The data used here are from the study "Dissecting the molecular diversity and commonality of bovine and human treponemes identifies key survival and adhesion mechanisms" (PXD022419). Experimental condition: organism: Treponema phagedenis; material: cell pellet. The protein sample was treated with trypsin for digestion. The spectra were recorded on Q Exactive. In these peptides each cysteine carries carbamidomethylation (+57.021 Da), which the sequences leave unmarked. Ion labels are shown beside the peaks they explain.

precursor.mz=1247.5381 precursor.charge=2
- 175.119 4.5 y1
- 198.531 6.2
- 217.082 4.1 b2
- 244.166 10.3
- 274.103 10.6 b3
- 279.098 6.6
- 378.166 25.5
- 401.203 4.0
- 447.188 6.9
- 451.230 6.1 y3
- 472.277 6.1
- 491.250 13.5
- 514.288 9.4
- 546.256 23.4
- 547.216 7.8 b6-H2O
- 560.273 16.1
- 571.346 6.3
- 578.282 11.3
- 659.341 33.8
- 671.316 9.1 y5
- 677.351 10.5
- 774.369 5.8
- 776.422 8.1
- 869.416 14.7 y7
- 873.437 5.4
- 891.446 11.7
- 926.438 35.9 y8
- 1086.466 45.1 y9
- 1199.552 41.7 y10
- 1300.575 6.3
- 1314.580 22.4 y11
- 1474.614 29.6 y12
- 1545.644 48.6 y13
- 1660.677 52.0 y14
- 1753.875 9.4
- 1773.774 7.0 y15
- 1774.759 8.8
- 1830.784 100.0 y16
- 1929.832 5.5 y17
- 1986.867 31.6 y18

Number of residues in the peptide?
The peptide has 23 residues.

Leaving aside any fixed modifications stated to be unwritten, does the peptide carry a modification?
The answer is no.

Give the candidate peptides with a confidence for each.
SEGAYGVGLDACDICGPTGYFER 0.99

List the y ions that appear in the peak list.
y1, y3, y5, y7, y8, y9, y10, y11, y12, y13, y14, y15, y16, y17 and y18.

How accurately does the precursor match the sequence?
Calculated m/z 1247.5361 implies an error of +1.6 ppm.

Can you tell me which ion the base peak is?
The peak at m/z 1830.784 is assigned to y16, which represents the last 16 residues (GLDACDICGPTGYFER), charge 1+.